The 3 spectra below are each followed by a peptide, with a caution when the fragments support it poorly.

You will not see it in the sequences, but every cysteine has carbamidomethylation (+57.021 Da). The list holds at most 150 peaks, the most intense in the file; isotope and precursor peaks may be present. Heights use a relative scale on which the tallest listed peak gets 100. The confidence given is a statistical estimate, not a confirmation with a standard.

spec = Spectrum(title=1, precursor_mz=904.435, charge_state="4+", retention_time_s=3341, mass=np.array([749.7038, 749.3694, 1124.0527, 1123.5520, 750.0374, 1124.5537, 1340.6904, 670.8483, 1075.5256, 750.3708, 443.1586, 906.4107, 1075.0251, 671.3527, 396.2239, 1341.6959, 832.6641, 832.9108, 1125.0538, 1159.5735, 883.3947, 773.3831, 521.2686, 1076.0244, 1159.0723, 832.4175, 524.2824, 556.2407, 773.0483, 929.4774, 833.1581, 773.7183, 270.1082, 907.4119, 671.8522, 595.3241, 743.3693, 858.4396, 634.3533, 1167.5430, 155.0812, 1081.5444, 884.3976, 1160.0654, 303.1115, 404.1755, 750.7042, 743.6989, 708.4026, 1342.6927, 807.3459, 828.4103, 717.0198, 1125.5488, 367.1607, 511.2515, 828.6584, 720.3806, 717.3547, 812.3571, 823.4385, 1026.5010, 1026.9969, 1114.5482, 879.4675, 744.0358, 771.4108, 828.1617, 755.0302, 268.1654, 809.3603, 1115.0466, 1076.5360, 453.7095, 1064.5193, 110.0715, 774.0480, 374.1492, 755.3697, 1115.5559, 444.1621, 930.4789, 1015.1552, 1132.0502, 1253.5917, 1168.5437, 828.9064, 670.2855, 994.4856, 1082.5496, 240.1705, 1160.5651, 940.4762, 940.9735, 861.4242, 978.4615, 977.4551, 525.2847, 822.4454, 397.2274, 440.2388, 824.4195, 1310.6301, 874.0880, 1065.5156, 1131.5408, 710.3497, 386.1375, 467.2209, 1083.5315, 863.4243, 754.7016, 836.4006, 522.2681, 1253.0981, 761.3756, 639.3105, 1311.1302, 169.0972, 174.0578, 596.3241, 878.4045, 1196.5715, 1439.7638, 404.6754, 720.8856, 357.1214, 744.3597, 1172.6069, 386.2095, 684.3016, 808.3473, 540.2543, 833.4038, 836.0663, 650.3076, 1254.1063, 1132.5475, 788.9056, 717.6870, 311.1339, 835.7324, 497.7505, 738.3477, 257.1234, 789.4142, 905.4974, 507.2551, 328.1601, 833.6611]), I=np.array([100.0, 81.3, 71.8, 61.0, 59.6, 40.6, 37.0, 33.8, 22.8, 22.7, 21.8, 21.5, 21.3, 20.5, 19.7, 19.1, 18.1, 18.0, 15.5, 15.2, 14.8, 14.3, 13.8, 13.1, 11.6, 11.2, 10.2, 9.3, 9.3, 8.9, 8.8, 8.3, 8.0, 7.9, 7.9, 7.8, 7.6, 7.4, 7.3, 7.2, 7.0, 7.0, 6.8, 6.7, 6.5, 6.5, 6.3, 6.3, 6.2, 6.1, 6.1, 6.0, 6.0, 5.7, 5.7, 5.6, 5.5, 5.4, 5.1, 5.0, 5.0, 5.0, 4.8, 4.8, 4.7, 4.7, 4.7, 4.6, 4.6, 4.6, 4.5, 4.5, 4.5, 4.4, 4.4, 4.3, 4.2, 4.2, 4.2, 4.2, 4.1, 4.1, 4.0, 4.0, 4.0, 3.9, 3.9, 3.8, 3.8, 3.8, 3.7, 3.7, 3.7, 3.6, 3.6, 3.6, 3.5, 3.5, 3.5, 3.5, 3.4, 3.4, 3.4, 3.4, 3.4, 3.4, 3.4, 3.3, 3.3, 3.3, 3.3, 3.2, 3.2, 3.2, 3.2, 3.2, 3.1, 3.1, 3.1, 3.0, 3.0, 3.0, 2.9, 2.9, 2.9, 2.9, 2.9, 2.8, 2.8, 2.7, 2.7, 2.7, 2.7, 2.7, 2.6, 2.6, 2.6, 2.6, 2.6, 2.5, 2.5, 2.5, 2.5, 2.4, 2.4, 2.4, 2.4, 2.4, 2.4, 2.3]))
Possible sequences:
1) (+42.01)-MDPGLQQALNGMAPPGDTAMHVPAGSVASHLGTTSR 0.99
Modified residues: acetylation on the N-terminus; Molecular formula: C151H244N46O51S3; Share of listed intensity explained: 79%; Neutral mass: 3613.711 Da
Labelled peaks: 749.7038: y23³⁺ 13C; 749.3694: y23³⁺; 1124.0527: y23²⁺ 13C; 1123.5520: y23²⁺; 750.0374: y23³⁺ 13C2; 1124.5537: y23²⁺ 13C2; 1340.6904: y14; 670.8483: y14²⁺; 1075.5256: y22²⁺ 13C; 750.3708: y23³⁺ 13C3; 443.1586: b4; 1075.0251: y22²⁺; 671.3527: y14²⁺ 13C; 396.2239: internal-PGLQ; 1341.6959: y14 13C; 832.6641: y34⁴⁺ 13C; 832.9108: y34⁴⁺ 13C2; 1125.0538: y23²⁺ 13C3; 1159.5735: y24²⁺ 13C; 883.3947: b8; 773.3831: y24³⁺ 13C; 521.2686: y5; 1076.0244: y22²⁺ 13C2; 1159.0723: y24²⁺; 832.4175: y34⁴⁺; 524.2824: internal-PGLQQ; 556.2407: b5; 773.0483: y24³⁺; 929.4774: y9; 833.1581: y34⁴⁺ 13C3; 773.7183: y24³⁺ 13C2; 270.1082: internal-DPG; 671.8522: y14²⁺ 13C2; 858.4396: y8; 634.3533: y6; 1167.5430: b11; 155.0812: internal-PG; 884.3976: b8 13C; 1160.0654: y24²⁺ 13C2; 303.1115: internal-NGM; 1342.6927: y14 13C2; 717.0198: y22³⁺; 367.1607: internal-PPGD; 720.3806: y15²⁺; 717.3547: y22³⁺ 13C; 812.3571: b7; 1026.5010: y21²⁺; 1026.9969: y21²⁺ 13C; 1114.5482: y23-H2O²⁺; 771.4108: y7; 268.1654: internal-PGL; 1115.0466: y23-H2O²⁺ 13C; 110.0715: Imm-H; 774.0480: y24³⁺ 13C3; 374.1492: internal-NGMA; 1115.5559: y23-H2O²⁺ 13C2; 444.1621: b4 13C; 930.4789: y9 13C; 1253.5917: y26²⁺ 13C; 1168.5437: b11 13C; 1160.5651: y24²⁺ 13C3; 940.4762: y19²⁺; 940.9735: y19²⁺ 13C; 978.4615: b9-H2O; 525.2847: internal-PGLQQ 13C; 397.2274: internal-PGLQ 13C; 386.1375: b3; 836.4006: y26³⁺ 13C2; 522.2681: y5 13C; 1253.0981: y26²⁺; 169.0972: internal-AP; 174.0578: b1; 1439.7638: y15; 720.8856: y15²⁺ 13C; 1172.6069: y12; 386.2095: y7²⁺; 684.3016: b6; 836.0663: y26³⁺ 13C; 788.9056: y16²⁺; 717.6870: y22³⁺ 13C2; 835.7324: y26³⁺; 257.1234: internal-QQ; 789.4142: y16²⁺ 13C; 328.1601: internal-QQA

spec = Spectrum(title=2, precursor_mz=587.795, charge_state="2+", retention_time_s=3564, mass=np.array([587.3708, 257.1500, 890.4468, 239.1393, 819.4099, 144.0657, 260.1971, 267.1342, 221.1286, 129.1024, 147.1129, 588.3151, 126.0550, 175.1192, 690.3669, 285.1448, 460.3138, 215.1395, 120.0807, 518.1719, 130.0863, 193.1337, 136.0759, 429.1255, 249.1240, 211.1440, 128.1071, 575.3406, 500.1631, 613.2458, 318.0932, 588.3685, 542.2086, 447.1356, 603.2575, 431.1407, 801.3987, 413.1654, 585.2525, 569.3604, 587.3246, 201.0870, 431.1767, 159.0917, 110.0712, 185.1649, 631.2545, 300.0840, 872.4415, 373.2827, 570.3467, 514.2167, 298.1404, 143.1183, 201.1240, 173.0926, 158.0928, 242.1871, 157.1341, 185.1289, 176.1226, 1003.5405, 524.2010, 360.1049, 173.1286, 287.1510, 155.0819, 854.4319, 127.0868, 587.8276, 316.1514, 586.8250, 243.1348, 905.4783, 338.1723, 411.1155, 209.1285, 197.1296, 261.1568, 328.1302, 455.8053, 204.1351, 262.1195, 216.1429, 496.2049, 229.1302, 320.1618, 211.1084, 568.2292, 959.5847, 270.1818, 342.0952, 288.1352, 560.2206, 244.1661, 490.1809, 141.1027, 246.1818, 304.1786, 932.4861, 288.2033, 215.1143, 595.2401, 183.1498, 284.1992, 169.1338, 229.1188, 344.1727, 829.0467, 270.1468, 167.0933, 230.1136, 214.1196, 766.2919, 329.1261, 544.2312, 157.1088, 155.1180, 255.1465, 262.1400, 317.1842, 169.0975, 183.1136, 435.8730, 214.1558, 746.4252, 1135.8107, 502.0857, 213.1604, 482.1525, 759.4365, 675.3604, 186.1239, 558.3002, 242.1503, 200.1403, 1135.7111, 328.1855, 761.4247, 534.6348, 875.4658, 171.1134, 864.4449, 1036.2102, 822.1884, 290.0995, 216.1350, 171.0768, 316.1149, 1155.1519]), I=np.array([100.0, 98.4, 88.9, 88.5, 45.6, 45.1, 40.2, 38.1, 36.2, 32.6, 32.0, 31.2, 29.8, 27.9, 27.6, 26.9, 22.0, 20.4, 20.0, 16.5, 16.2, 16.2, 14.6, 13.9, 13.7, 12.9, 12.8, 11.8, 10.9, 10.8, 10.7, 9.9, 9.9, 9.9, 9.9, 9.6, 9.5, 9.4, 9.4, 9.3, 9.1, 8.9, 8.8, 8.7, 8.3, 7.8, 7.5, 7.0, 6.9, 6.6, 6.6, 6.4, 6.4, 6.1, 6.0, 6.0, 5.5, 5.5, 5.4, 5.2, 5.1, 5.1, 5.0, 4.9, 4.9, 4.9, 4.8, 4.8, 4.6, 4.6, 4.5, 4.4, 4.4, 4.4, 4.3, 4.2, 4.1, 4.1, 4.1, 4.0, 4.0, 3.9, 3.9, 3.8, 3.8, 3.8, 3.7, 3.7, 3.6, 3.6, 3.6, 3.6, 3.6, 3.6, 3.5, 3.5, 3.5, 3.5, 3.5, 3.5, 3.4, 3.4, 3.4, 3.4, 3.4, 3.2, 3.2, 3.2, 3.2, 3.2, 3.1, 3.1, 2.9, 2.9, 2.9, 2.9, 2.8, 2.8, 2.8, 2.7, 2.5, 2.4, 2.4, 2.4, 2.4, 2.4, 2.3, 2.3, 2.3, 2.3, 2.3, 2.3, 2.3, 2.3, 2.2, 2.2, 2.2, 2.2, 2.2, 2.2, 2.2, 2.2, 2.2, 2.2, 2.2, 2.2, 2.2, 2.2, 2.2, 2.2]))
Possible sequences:
1) (+42.01)-ELAEDDSILK 0.99
Modified residues: acetylation on the N-terminus; Molecular formula: C50H83N11O21; Share of listed intensity explained: 44%; Neutral mass: 1173.575 Da
Labelled peaks: 257.1500: a2; 890.4468: y8; 819.4099: y7; 144.0657: a1; 260.1971: y2; 267.1342: b2-H2O; 129.1024: y1-H2O; 147.1129: y1; 690.3669: y6; 285.1448: b2; 460.3138: y4; 130.0863: y1-NH3; 575.3406: y5; 318.0932: internal-DDS; 447.1356: internal-EDDS; 431.1407: internal-AEDD; 801.3987: y7-H2O; 201.0870: internal-AE; 431.1767: internal-DDSI; 300.0840: internal-DDS-H2O; 872.4415: y8-H2O; 373.2827: y3; 298.1404: internal-DSI-H2O; 201.1240: internal-SI; 173.0926: internal-AE-CO; 242.1871: y2-H2O; 157.1341: internal-LA-CO; 185.1289: internal-LA; 1003.5405: y9; 360.1049: internal-EDD; 173.1286: internal-SI-CO; 316.1514: internal-DSI; 338.1723: b3-H2O; 342.0952: internal-EDD-H2O; 183.1136: internal-SI-H2O; 328.1855: a3; 316.1149: internal-AED

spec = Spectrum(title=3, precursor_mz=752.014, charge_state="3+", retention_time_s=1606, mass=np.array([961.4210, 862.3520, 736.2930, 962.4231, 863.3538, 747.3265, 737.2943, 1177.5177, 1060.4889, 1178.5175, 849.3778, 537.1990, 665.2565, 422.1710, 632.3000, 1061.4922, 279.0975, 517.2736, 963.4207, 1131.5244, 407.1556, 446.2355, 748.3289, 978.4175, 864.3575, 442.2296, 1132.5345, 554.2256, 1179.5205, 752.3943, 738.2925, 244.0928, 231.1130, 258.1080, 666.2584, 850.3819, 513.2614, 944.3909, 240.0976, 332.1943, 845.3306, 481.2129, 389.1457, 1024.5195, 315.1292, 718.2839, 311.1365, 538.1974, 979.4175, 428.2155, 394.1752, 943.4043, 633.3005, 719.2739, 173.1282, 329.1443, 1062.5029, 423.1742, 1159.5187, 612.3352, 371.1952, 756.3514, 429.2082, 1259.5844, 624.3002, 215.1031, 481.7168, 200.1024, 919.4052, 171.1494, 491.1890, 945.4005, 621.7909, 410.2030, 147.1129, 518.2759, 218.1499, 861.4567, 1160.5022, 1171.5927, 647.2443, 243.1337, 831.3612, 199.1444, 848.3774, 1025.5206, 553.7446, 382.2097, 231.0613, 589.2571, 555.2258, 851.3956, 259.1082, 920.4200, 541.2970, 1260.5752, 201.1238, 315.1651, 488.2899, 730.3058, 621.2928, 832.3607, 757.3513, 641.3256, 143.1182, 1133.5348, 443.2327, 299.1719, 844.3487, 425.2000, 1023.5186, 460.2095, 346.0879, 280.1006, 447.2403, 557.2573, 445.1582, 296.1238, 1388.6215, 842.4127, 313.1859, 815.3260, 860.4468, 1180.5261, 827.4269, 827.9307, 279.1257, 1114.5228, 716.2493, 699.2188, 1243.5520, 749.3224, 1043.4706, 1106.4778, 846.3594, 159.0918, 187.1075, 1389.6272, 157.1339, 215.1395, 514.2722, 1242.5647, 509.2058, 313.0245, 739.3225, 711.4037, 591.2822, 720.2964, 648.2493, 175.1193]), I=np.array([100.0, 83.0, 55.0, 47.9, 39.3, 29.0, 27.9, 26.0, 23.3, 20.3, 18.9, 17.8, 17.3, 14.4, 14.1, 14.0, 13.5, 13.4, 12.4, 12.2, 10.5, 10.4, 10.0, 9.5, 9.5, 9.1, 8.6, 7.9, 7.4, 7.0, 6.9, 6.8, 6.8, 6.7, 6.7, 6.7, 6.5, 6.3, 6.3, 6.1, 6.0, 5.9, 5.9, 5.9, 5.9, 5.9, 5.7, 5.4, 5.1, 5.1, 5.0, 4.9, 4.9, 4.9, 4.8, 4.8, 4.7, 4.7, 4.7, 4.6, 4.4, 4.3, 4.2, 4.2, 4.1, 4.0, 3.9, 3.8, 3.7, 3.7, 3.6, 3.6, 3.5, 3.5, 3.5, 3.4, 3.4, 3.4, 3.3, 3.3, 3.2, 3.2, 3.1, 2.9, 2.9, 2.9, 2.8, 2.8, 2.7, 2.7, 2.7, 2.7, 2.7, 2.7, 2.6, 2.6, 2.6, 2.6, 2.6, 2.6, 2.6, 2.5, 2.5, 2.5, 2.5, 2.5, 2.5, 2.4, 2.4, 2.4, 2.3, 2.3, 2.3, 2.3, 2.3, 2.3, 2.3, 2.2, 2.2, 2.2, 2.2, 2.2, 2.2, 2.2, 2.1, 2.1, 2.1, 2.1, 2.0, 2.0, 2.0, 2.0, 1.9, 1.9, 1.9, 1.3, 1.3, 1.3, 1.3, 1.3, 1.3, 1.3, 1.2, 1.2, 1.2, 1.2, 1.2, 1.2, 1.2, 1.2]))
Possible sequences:
1) QFYDQALQ(+0.98)QAVVDDDANNAK 0.40
2) Q(+0.98)FYDQALQQAVVDDDANNAK 0.35
3) QFYDQ(+0.98)ALQQAVVDDDANNAK 0.20
These differ only in where the modification sits.
Neutral mass: 2253.020 Da
Labelled peaks (top candidate): 961.4210: y9; 862.3520: y8; 736.2930: b6-NH3; 962.4231: y9 13C; 863.3538: y8 13C; 747.3265: y7; 737.2943: b6-NH3 13C; 1177.5177: b10-NH3; 1060.4889: y10; 1178.5175: b10-NH3 13C; 849.3778: b7-NH3; 537.1990: b4-NH3; 665.2565: b5-NH3; 422.1710: b3-NH3; 632.3000: y6; 1061.4922: y10 13C; 279.0975: internal-YD; 517.2736: y5; 963.4207: y9 13C2; 1131.5244: y11; 407.1556: internal-YDQ; 446.2355: y4; 748.3289: y7 13C; 978.4175: b8-NH3; 864.3575: y8 13C2; 442.2296: internal-QALQ(+0.98); 1132.5345: y11 13C; 554.2256: b4; 1179.5205: b10-NH3 13C2; 738.2925: b6-NH3 13C2; 244.0928: internal-DQ; 258.1080: internal-Q(+0.98)Q; 666.2584: b5-NH3 13C; 850.3819: b7-NH3 13C; 944.3909: y9-NH3; 332.1943: y3; 845.3306: y8-NH3; 481.2129: y9²⁺; 315.1292: internal-DQA; 311.1365: internal-FY; 538.1974: b4-NH3 13C; 979.4175: b8-NH3 13C; 428.2155: internal-DQAL; 943.4043: y9-H2O; 633.3005: y6 13C; 329.1443: internal-Q(+0.98)QA; 1062.5029: y10 13C2; 423.1742: b3-NH3 13C; 371.1952: internal-LQ(+0.98)Q; 429.2082: y4-NH3; 1259.5844: y12; 215.1031: internal-VD; 481.7168: y9²⁺ 13C; 200.1024: internal-QA; 171.1494: internal-VV-CO; 945.4005: y9-NH3 13C; 621.7909: y12-H2O²⁺ 13C; 147.1129: y1; 518.2759: y5 13C; 218.1499: y2; 243.1337: internal-LQ(+0.98); 199.1444: internal-VV; 231.0613: internal-DD; 555.2258: b4 13C; 259.1082: b2-NH3; 201.1238: y2-NH3; 315.1651: y3-NH3; 730.3058: y7-NH3; 621.2928: y12-H2O²⁺; 1133.5348: y11 13C2; 443.2327: internal-QALQ(+0.98) 13C; 299.1719: internal-QAV; 844.3487: y8-H2O; 346.0879: internal-DDD; 280.1006: internal-YD 13C; 447.2403: y4 13C; 557.2573: y11-H2O²⁺; 445.1582: internal-VDDD; 1388.6215: y13; 313.1859: internal-QAL; 1180.5261: b10-NH3 13C3; 1043.4706: y10-NH3; 1106.4778: b9-NH3; 187.1075: internal-VD-CO; 1389.6272: y13 13C; 215.1395: internal-LQ(+0.98)-CO; 1242.5647: y12-NH3

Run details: Sample: Homo sapiens. The peptides result from digestion with trypsin. Fragmentation technique: HCD.